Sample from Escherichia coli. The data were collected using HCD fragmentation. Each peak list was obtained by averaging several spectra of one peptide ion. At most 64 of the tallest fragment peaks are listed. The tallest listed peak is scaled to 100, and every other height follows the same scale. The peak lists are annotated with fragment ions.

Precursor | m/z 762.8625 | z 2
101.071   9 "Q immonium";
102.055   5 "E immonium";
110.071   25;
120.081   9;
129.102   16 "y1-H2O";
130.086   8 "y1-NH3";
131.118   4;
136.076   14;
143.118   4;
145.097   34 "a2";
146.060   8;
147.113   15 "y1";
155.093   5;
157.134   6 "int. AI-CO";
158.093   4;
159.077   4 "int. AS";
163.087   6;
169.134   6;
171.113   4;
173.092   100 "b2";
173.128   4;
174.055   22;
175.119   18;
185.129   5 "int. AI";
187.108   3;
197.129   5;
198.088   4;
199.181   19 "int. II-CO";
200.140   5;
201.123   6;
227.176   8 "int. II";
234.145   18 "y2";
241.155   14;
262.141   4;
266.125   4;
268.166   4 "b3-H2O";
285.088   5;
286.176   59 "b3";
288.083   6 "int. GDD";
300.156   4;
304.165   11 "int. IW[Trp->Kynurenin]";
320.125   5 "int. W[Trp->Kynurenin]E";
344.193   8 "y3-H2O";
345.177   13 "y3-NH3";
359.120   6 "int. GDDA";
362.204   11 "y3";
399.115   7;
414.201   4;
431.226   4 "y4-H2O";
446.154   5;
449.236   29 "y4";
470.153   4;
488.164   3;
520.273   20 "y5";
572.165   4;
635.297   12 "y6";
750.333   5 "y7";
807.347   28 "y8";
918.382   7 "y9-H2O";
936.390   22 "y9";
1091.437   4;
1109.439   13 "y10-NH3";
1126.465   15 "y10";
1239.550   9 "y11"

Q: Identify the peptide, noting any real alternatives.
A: TAIIW[Trp->Kynurenin]EGDDASQSK
Certainty: 99%